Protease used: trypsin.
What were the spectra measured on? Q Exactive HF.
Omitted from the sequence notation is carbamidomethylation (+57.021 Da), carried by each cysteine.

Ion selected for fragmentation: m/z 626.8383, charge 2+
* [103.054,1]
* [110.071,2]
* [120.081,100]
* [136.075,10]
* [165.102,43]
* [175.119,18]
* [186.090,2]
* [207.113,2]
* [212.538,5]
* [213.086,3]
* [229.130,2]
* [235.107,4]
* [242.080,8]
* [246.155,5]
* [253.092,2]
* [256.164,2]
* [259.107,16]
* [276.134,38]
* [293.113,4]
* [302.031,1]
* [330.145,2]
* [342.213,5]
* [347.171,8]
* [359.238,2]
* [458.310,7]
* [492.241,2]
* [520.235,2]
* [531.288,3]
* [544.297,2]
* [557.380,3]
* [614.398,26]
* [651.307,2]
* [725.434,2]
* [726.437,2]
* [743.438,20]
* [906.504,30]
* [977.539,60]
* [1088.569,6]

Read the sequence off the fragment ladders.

Neutral precursor mass: 1251.662 Da, from m/z 626.8383 at charge 2+.

y series | from C-terminus | start H2O + H+ (19.018):
y1 175.119: +156.101 = R
y2 246.155: +71.036 = A
y3 359.238: +113.083 = L/I
y4 458.310: +99.072 = V
y5 557.380: +99.070 = V
y6 614.398: +57.018 = G
y7 743.438: +129.040 = E
y8 906.504: +163.066 = Y
y9 977.539: +71.035 = A
MH+ exceeds the last y ion by 275.13, corresponding to a gap, perhaps F + Q, or K + M(+15.99)

b series, N-terminal residue first, counted from a proton (1.007):
b2 276.134: +275.127 = a gap, perhaps F + Q, or K + M(+15.99)
b3 347.171: +71.037 = A

So far the sequence reads [275.127]AYEGVVLAR, with masses in place of the unread parts. Leu and Ile weigh the same, so both are written L.

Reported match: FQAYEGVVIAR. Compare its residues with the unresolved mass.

FQ accounts for the 275.127 gap (calc. 275.127).
Its calculated mass is 1251.661 Da, and the precursor gives 1251.662.

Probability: 99%
Assignments:
| m/z | ion |
|---|---|
| 175.119 | y1 |
| 246.155 | y2 |
| 359.238 | y3 |
| 458.310 | y4 |
| 557.380 | y5 |
| 614.398 | y6 |
| 743.438 | y7 |
| 906.504 | y8 |
| 977.539 | y9 |
| 276.134 | b2 |
| 347.171 | b3 |
| 229.130 | y2-NH3 |
| 342.213 | y3-NH3 |
| 725.434 | y7-H2O |
| 1088.569 | y10-NH3 |
| 544.297 | y10-H2O++ |
| 259.107 | b2-NH3 |
| 330.145 | b3-NH3 |
| 207.113 | int. AY-CO |
| 235.107 | int. AY |
| 256.164 | int. GVV |
| 293.113 | int. YE |
| 120.081 | imm F |
| 136.075 | imm Y |